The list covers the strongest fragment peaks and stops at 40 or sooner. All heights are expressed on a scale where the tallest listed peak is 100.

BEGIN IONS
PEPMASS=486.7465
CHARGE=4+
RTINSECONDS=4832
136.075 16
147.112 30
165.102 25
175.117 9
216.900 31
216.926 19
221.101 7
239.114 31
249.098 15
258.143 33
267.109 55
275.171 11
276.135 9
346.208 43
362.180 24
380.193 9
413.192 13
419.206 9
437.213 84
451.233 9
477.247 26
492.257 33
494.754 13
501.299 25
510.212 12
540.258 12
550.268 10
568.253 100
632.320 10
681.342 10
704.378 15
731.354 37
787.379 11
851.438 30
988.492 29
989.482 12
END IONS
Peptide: HEIGMIFQHFNLMAQK
Reliability: firm, 99%
Formula: C88H134N24O22S2
Explained intensity: 72%
Bonds covered: 12 of 15
Measured neutral mass: 1942.957 Da
Order not shown by the fragments: H1-E2, F7-Q8, N11-L12
What each peak is: 568.253 = b5, 437.213 = b4, 267.109 = b2, 346.208 = y3, 258.143 = y2-NH3, 239.114 = a2, 851.438 = y7, 147.112 = y1, 988.492 = y8, 477.247 = y4, 362.180 = b3-H2O, 704.378 = y6, 249.098 = b2-H2O, 413.192 = int. FQH, 494.754 = y8++, 540.258 = a5, 275.171 = y2, 681.342 = b6, 632.320 = y10++, 550.268 = y9-NH3++, 276.135 = int. FQ, 380.193 = b3, 419.206 = b4-H2O

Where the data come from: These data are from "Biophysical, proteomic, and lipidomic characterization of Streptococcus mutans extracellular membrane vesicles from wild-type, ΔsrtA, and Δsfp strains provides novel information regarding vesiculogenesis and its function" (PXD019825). The analysed material came from Streptococcus mutans serotype C. The sample: material: cytoplasmic membrane; medium: Terleckyj defined medium; genotype: srtA deletion. Peptides were generated by digestion with trypsin. Acquisition instrument: Q Exactive HF.